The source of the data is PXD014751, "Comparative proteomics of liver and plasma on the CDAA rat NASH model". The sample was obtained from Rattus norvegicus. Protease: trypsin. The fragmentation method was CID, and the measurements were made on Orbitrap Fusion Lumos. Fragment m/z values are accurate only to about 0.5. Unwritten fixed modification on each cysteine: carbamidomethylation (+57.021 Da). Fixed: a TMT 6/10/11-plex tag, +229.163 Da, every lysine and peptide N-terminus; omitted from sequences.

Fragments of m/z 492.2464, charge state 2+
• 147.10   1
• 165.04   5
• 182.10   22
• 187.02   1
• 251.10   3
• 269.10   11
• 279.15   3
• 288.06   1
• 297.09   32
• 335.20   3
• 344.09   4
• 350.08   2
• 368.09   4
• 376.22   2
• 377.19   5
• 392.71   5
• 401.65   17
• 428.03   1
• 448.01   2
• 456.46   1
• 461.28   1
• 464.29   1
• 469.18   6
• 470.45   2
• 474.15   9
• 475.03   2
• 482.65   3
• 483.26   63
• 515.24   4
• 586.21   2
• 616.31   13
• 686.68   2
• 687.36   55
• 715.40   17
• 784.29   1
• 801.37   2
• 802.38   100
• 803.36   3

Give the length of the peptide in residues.
Length: 7 residues.

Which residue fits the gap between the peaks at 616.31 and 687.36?
The match is alanine (A): gap 71.05, residue mass 71.04.

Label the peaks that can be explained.
802.38 is b6, 483.26 is parent-H2O++, 687.36 is b5, 297.09 is y2, 182.10 is y1, 616.31 is b4, 469.18 is y4, 165.04 is y1-NH3, 515.24 is b3, 368.09 is y3, 279.15 is y2-H2O, 803.36 is b6 isotope, 350.08 is y3-H2O

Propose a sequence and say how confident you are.
VDATADY [fairly high, 95%]

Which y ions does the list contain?
y1, y2, y3 and y4.